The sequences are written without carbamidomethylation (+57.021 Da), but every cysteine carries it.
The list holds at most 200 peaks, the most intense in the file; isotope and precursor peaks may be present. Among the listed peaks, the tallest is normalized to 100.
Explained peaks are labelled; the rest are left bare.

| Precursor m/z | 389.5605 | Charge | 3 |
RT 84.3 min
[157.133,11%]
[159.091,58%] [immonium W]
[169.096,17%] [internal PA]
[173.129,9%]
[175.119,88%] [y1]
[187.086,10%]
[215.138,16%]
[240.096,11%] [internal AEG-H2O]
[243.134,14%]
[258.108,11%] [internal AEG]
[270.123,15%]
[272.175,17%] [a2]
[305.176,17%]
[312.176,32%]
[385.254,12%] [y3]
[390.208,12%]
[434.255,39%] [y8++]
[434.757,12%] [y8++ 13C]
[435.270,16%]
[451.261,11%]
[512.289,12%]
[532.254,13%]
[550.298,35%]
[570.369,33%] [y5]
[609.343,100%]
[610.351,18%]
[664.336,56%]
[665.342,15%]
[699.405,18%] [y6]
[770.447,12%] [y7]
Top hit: LWPAEGKPLR
Probability correct: 0.99
Also possible: none found
Theoretical neutral mass: 1165.6608 Da | Matched intensity: 44% | Protein's organism: Pseudomonas aeruginosa | Measured neutral mass: 1165.660 Da | Residues the ladder does not order: L1-W2, G6-K7, P8-L9

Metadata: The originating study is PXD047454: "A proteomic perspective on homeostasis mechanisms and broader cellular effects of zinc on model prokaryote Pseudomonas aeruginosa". Sample from Pseudomonas aeruginosa PAO1. Recorded for this sample: material: cells; medium: M9 minimal medium; time: 16 h (mid-log phase). Digestion of the proteins employed trypsin. Instrument of acquisition: Q Exactive.